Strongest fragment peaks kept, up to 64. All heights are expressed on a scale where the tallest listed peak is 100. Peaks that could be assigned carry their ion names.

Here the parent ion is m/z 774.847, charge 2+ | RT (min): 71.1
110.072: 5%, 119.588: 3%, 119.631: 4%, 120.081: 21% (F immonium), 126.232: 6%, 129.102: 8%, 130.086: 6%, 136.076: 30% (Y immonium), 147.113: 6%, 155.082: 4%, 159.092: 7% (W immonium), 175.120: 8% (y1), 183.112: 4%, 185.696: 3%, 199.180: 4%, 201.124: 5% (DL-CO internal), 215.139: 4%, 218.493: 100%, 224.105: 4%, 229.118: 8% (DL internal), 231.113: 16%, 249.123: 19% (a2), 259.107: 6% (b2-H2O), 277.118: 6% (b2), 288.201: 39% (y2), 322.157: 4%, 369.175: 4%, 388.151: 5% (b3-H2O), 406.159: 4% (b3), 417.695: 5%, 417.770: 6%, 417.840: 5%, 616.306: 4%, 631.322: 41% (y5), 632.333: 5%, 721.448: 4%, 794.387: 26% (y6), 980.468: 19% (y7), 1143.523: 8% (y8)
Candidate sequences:
1. EFEYWYPMDLR | 99%
PTMs: none
Calculated monoisotopic mass: 1547.6755 Da
Bonds covered: 7 of 10
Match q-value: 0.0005
Residues the ladder does not order: E1-F2, P7-D9

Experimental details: The specimen is from Drosophila melanogaster. Sample details: material: flight muscle. The proteins were cleaved with trypsin. These are HCD spectra acquired on Q Exactive HF.